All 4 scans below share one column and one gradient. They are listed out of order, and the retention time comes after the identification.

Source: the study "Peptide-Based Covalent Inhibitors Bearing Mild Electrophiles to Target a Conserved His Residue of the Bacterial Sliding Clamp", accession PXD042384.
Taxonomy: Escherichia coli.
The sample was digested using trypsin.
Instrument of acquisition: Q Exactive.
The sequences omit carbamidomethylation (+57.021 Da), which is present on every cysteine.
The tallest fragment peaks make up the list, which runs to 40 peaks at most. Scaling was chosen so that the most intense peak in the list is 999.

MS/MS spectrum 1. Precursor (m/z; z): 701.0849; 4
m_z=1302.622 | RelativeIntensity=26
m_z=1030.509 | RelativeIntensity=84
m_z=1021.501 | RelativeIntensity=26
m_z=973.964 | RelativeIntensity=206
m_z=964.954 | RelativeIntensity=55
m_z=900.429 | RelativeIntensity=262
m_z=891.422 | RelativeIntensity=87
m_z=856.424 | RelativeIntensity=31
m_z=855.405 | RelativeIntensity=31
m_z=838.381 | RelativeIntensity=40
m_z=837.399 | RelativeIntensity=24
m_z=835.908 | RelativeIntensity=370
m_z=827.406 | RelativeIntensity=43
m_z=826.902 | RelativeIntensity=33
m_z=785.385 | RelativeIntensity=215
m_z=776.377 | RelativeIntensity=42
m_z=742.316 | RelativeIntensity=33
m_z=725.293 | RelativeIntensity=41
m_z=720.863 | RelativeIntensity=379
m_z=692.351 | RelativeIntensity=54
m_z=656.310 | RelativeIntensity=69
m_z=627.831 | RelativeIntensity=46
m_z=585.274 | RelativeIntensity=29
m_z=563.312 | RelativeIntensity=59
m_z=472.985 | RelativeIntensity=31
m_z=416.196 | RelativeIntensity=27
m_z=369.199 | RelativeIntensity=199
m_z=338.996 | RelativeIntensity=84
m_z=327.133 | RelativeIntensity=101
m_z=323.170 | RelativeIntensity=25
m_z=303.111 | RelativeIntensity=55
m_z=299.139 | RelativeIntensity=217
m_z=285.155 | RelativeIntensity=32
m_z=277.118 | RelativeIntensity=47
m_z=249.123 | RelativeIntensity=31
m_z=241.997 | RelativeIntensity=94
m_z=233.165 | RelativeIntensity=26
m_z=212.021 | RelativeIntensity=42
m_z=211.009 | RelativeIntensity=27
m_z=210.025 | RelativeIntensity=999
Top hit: YYLNGMLFETEGEELRTVATDGHR
Certainty: 0.99
Explained peaks:
m_z=1302.622 | RelativeIntensity=26 | annotation=?
m_z=1030.509 | RelativeIntensity=84 | annotation=y18 2+
m_z=1021.501 | RelativeIntensity=26 | annotation=y18-H2O 2+
m_z=973.964 | RelativeIntensity=206 | annotation=y17 2+
m_z=964.954 | RelativeIntensity=55 | annotation=?
m_z=900.429 | RelativeIntensity=262 | annotation=y16 2+
m_z=891.422 | RelativeIntensity=87 | annotation=y16-H2O 2+
m_z=856.424 | RelativeIntensity=31 | annotation=y8
m_z=855.405 | RelativeIntensity=31 | annotation=b7
m_z=838.381 | RelativeIntensity=40 | annotation=b7-NH3
m_z=837.399 | RelativeIntensity=24 | annotation=b7-H2O
m_z=835.908 | RelativeIntensity=370 | annotation=y15 2+
m_z=827.406 | RelativeIntensity=43 | annotation=a7
m_z=826.902 | RelativeIntensity=33 | annotation=y15-H2O 2+
m_z=785.385 | RelativeIntensity=215 | annotation=y14 2+
m_z=776.377 | RelativeIntensity=42 | annotation=y14-H2O 2+
m_z=742.316 | RelativeIntensity=33 | annotation=b6
m_z=725.293 | RelativeIntensity=41 | annotation=b6-NH3
m_z=720.863 | RelativeIntensity=379 | annotation=y13 2+
m_z=692.351 | RelativeIntensity=54 | annotation=y12 2+
m_z=656.310 | RelativeIntensity=69 | annotation=y6
m_z=627.831 | RelativeIntensity=46 | annotation=y11 2+
m_z=585.274 | RelativeIntensity=29 | annotation=y5
m_z=563.312 | RelativeIntensity=59 | annotation=y10 2+
m_z=472.985 | RelativeIntensity=31 | annotation=?
m_z=416.196 | RelativeIntensity=27 | annotation=int LNGM
m_z=369.199 | RelativeIntensity=199 | annotation=y3
m_z=338.996 | RelativeIntensity=84 | annotation=?
m_z=327.133 | RelativeIntensity=101 | annotation=b2
m_z=323.170 | RelativeIntensity=25 | annotation=?
m_z=303.111 | RelativeIntensity=55 | annotation=int NGM
m_z=299.139 | RelativeIntensity=217 | annotation=a2
m_z=285.155 | RelativeIntensity=32 | annotation=int LNG
m_z=277.118 | RelativeIntensity=47 | annotation=int FE
m_z=249.123 | RelativeIntensity=31 | annotation=int FE-CO
m_z=241.997 | RelativeIntensity=94 | annotation=?
m_z=233.165 | RelativeIntensity=26 | annotation=?
m_z=212.021 | RelativeIntensity=42 | annotation=?
m_z=211.009 | RelativeIntensity=27 | annotation=?
m_z=210.025 | RelativeIntensity=999 | annotation=?
RT (min): 130.5

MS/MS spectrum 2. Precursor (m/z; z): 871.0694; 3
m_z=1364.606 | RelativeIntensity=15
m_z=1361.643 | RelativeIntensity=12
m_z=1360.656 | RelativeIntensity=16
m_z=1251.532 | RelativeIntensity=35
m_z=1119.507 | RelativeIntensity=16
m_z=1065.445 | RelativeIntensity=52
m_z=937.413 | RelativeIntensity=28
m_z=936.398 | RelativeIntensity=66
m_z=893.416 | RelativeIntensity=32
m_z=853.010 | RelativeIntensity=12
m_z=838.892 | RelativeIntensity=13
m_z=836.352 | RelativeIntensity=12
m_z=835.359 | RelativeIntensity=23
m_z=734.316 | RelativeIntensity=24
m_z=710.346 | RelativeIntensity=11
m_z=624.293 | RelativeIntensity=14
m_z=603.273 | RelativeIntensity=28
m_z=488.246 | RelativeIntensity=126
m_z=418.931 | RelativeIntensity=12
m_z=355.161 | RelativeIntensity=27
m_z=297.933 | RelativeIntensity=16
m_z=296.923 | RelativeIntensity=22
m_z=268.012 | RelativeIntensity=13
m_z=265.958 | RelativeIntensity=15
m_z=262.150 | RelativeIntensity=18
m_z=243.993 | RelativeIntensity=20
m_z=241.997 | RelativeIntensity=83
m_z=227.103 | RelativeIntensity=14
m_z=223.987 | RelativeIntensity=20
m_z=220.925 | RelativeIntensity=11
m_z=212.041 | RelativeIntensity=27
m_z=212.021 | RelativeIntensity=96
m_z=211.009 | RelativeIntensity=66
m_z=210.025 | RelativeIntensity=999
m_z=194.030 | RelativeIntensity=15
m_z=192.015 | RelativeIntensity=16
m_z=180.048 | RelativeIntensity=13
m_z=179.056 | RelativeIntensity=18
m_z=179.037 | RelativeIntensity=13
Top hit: YKGLGEMNPEQLWETTMDPESR
Certainty: 0.99
Explained peaks:
m_z=1364.606 | RelativeIntensity=15 | annotation=y11
m_z=1361.643 | RelativeIntensity=12 | annotation=?
m_z=1360.656 | RelativeIntensity=16 | annotation=b12
m_z=1251.532 | RelativeIntensity=35 | annotation=y10
m_z=1119.507 | RelativeIntensity=16 | annotation=b10
m_z=1065.445 | RelativeIntensity=52 | annotation=y9
m_z=937.413 | RelativeIntensity=28 | annotation=?
m_z=936.398 | RelativeIntensity=66 | annotation=y8
m_z=893.416 | RelativeIntensity=32 | annotation=b8
m_z=853.010 | RelativeIntensity=12 | annotation=?
m_z=838.892 | RelativeIntensity=13 | annotation=?
m_z=836.352 | RelativeIntensity=12 | annotation=?
m_z=835.359 | RelativeIntensity=23 | annotation=y7
m_z=734.316 | RelativeIntensity=24 | annotation=y6
m_z=710.346 | RelativeIntensity=11 | annotation=?
m_z=624.293 | RelativeIntensity=14 | annotation=b11 2+
m_z=603.273 | RelativeIntensity=28 | annotation=y5
m_z=488.246 | RelativeIntensity=126 | annotation=y4
m_z=418.931 | RelativeIntensity=12 | annotation=?
m_z=355.161 | RelativeIntensity=27 | annotation=int PEQ
m_z=297.933 | RelativeIntensity=16 | annotation=?
m_z=296.923 | RelativeIntensity=22 | annotation=?
m_z=268.012 | RelativeIntensity=13 | annotation=?
m_z=265.958 | RelativeIntensity=15 | annotation=?
m_z=262.150 | RelativeIntensity=18 | annotation=y2
m_z=243.993 | RelativeIntensity=20 | annotation=?
m_z=241.997 | RelativeIntensity=83 | annotation=?
m_z=227.103 | RelativeIntensity=14 | annotation=?
m_z=223.987 | RelativeIntensity=20 | annotation=?
m_z=220.925 | RelativeIntensity=11 | annotation=?
m_z=212.041 | RelativeIntensity=27 | annotation=?
m_z=212.021 | RelativeIntensity=96 | annotation=?
m_z=211.009 | RelativeIntensity=66 | annotation=?
m_z=210.025 | RelativeIntensity=999 | annotation=?
m_z=194.030 | RelativeIntensity=15 | annotation=?
m_z=192.015 | RelativeIntensity=16 | annotation=?
m_z=180.048 | RelativeIntensity=13 | annotation=?
m_z=179.056 | RelativeIntensity=18 | annotation=?
m_z=179.037 | RelativeIntensity=13 | annotation=?
RT (min): 132.8

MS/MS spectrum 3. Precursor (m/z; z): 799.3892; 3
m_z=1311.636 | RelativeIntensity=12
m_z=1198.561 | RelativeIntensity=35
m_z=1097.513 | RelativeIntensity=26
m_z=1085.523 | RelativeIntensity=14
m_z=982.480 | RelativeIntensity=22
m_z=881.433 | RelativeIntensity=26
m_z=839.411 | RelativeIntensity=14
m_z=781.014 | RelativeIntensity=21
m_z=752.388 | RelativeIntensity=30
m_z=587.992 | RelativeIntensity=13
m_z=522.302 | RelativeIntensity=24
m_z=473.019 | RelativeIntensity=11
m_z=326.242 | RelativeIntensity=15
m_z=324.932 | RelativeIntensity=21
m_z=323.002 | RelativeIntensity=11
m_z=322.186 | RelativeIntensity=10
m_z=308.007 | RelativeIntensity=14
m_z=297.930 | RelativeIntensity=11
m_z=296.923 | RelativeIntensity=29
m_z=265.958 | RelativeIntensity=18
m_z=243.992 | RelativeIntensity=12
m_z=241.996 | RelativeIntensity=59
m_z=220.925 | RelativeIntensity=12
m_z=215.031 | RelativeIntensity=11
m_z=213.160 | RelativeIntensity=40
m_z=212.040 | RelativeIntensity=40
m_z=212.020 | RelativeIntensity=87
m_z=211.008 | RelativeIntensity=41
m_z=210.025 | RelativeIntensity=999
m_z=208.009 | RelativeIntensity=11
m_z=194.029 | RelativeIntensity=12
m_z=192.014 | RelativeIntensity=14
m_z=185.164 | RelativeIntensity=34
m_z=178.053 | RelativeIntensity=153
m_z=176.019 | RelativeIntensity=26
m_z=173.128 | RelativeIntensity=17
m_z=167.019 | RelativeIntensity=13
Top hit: VIIMDEPTDALTDTETESLFR
Certainty: 0.99
Explained peaks:
m_z=1311.636 | RelativeIntensity=12 | annotation=y11
m_z=1198.561 | RelativeIntensity=35 | annotation=y10
m_z=1097.513 | RelativeIntensity=26 | annotation=y9
m_z=1085.523 | RelativeIntensity=14 | annotation=b10
m_z=982.480 | RelativeIntensity=22 | annotation=y8
m_z=881.433 | RelativeIntensity=26 | annotation=y7
m_z=839.411 | RelativeIntensity=14 | annotation=y15-H2O 2+
m_z=781.014 | RelativeIntensity=21 | annotation=?
m_z=752.388 | RelativeIntensity=30 | annotation=y6
m_z=587.992 | RelativeIntensity=13 | annotation=?
m_z=522.302 | RelativeIntensity=24 | annotation=y4
m_z=473.019 | RelativeIntensity=11 | annotation=?
m_z=326.242 | RelativeIntensity=15 | annotation=b3
m_z=324.932 | RelativeIntensity=21 | annotation=?
m_z=323.002 | RelativeIntensity=11 | annotation=?
m_z=322.186 | RelativeIntensity=10 | annotation=y2
m_z=308.007 | RelativeIntensity=14 | annotation=?
m_z=297.930 | RelativeIntensity=11 | annotation=?
m_z=296.923 | RelativeIntensity=29 | annotation=?
m_z=265.958 | RelativeIntensity=18 | annotation=?
m_z=243.992 | RelativeIntensity=12 | annotation=?
m_z=241.996 | RelativeIntensity=59 | annotation=?
m_z=220.925 | RelativeIntensity=12 | annotation=?
m_z=215.031 | RelativeIntensity=11 | annotation=?
m_z=213.160 | RelativeIntensity=40 | annotation=b2
m_z=212.040 | RelativeIntensity=40 | annotation=?
m_z=212.020 | RelativeIntensity=87 | annotation=?
m_z=211.008 | RelativeIntensity=41 | annotation=?
m_z=210.025 | RelativeIntensity=999 | annotation=?
m_z=208.009 | RelativeIntensity=11 | annotation=?
m_z=194.029 | RelativeIntensity=12 | annotation=?
m_z=192.014 | RelativeIntensity=14 | annotation=?
m_z=185.164 | RelativeIntensity=34 | annotation=a2
m_z=178.053 | RelativeIntensity=153 | annotation=?
m_z=176.019 | RelativeIntensity=26 | annotation=?
m_z=173.128 | RelativeIntensity=17 | annotation=?
m_z=167.019 | RelativeIntensity=13 | annotation=?
RT (min): 133.9

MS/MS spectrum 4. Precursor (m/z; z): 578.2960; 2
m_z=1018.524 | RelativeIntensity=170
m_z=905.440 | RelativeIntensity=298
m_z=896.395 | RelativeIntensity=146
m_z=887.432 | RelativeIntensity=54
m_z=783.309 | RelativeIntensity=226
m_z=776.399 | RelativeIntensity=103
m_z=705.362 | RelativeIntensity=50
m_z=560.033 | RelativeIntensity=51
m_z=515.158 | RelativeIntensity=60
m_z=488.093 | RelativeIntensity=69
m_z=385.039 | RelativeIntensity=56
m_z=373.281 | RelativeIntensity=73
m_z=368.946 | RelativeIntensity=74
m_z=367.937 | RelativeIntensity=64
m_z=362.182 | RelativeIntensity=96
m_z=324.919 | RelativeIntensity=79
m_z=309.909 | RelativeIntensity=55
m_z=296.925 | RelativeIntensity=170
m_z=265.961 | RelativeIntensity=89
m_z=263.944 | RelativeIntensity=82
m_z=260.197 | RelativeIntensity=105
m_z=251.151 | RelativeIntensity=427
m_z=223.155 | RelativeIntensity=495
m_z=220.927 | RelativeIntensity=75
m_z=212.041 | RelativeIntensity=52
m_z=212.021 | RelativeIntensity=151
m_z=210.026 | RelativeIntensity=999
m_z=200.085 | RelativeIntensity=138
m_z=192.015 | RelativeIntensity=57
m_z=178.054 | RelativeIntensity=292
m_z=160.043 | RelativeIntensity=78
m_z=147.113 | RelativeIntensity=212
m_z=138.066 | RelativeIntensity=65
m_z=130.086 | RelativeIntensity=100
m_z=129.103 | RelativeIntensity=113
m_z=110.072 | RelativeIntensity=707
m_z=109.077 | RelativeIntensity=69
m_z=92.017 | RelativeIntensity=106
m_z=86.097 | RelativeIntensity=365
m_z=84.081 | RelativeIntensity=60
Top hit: HLEAGCDLLK
Certainty: 0.99
Explained peaks:
m_z=1018.524 | RelativeIntensity=170 | annotation=y9
m_z=905.440 | RelativeIntensity=298 | annotation=y8
m_z=896.395 | RelativeIntensity=146 | annotation=b8
m_z=887.432 | RelativeIntensity=54 | annotation=y8-H2O
m_z=783.309 | RelativeIntensity=226 | annotation=b7
m_z=776.399 | RelativeIntensity=103 | annotation=y7
m_z=705.362 | RelativeIntensity=50 | annotation=y6
m_z=560.033 | RelativeIntensity=51 | annotation=?
m_z=515.158 | RelativeIntensity=60 | annotation=?
m_z=488.093 | RelativeIntensity=69 | annotation=?
m_z=385.039 | RelativeIntensity=56 | annotation=?
m_z=373.281 | RelativeIntensity=73 | annotation=y3
m_z=368.946 | RelativeIntensity=74 | annotation=?
m_z=367.937 | RelativeIntensity=64 | annotation=?
m_z=362.182 | RelativeIntensity=96 | annotation=b3-H2O
m_z=324.919 | RelativeIntensity=79 | annotation=?
m_z=309.909 | RelativeIntensity=55 | annotation=?
m_z=296.925 | RelativeIntensity=170 | annotation=?
m_z=265.961 | RelativeIntensity=89 | annotation=?
m_z=263.944 | RelativeIntensity=82 | annotation=?
m_z=260.197 | RelativeIntensity=105 | annotation=y2
m_z=251.151 | RelativeIntensity=427 | annotation=b2
m_z=223.155 | RelativeIntensity=495 | annotation=a2
m_z=220.927 | RelativeIntensity=75 | annotation=?
m_z=212.041 | RelativeIntensity=52 | annotation=?
m_z=212.021 | RelativeIntensity=151 | annotation=?
m_z=210.026 | RelativeIntensity=999 | annotation=?
m_z=200.085 | RelativeIntensity=138 | annotation=?
m_z=192.015 | RelativeIntensity=57 | annotation=?
m_z=178.054 | RelativeIntensity=292 | annotation=?
m_z=160.043 | RelativeIntensity=78 | annotation=?
m_z=147.113 | RelativeIntensity=212 | annotation=y1
m_z=138.066 | RelativeIntensity=65 | annotation=?
m_z=130.086 | RelativeIntensity=100 | annotation=y1-NH3
m_z=129.103 | RelativeIntensity=113 | annotation=y1-H2O
m_z=110.072 | RelativeIntensity=707 | annotation=imm. H
m_z=109.077 | RelativeIntensity=69 | annotation=?
m_z=92.017 | RelativeIntensity=106 | annotation=?
m_z=86.097 | RelativeIntensity=365 | annotation=imm. L/I
m_z=84.081 | RelativeIntensity=60 | annotation=imm. K-NH3
RT (min): 64.3